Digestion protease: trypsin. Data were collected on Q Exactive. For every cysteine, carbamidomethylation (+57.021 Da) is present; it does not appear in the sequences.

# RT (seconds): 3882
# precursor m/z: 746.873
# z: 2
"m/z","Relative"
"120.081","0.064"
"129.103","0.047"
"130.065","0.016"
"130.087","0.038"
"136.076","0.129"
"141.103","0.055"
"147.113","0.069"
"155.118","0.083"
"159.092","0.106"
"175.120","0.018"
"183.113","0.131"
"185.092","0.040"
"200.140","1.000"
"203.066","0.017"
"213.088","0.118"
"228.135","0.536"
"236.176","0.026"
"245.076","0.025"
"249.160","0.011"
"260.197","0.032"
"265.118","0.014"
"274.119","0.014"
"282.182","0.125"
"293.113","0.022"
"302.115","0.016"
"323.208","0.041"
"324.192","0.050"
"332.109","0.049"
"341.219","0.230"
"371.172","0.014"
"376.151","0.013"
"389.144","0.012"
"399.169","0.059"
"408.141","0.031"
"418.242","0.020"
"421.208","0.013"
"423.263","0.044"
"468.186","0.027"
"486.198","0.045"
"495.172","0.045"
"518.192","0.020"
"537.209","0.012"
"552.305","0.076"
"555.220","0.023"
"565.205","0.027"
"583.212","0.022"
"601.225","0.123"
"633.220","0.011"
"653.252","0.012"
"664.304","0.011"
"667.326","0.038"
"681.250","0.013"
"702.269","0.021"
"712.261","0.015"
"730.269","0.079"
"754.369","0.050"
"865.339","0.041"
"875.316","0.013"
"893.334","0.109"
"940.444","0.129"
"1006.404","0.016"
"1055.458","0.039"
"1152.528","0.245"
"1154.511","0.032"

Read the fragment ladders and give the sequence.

The 2+ precursor ion, m/z 746.873, has neutral mass 1491.731 Da.

We read the y series from the C-terminus, starting from water plus a proton (19.018):
y1 147.113: +128.095 = K
y2 260.197: +113.084 = L/I
y3 423.263: +163.066 = Y
y4 552.305: +129.042 = E
y5 667.326: +115.021 = D
y6 754.369: +87.043 = S
y7 940.444: +186.075 = W
y8 1055.458: +115.014 = D
y9 1152.528: +97.070 = P
Delta mass, final y ion to intact peptide (MH+): 340.21 = a stretch of undetermined residues

b ladder from the N-terminus, baseline proton = 1.007:
b2 228.135: +227.128 = possibly A + R, or L/I + N, or Q + V
b3 341.219: +113.084 = L/I

Partial sequence: [gap 227.128]LPDWSDEYLK. Mass does not tell L from I, so L stands for either.

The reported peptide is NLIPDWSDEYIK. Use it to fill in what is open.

NL weighs 227.127, for the gap of 227.128.
Its calculated mass is 1491.725 Da, and the precursor gives 1491.731.

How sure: 0.99
Fragment ions:
- 129.103: y1-H2O
- 130.087: y1-NH3
- 136.076: Y immonium
- 147.113: y1
- 159.092: W immonium
- 185.092: internal PD-CO
- 200.140: a2
- 203.066: internal SD
- 213.088: internal PD
- 228.135: b2
- 245.076: internal DE
- 260.197: y2
- 265.118: internal EY-CO
- 274.119: internal WS
- 293.113: internal EY
- 302.115: internal DW
- 323.208: b3-H2O
- 324.192: b3-NH3
- 332.109: internal SDE
- 341.219: b3
- 389.144: internal DWS
- 399.169: internal PDW
- 408.141: internal DEY
- 423.263: y3
- 486.198: internal PDWS
- 495.172: internal SDEY
- 518.192: internal WSDE
- 552.305: y4
- 601.225: internal PDWSD
- 667.326: y5
- 730.269: internal PDWSDE
- 754.369: y6
- 940.444: y7
- 1055.458: y8
- 1152.528: y9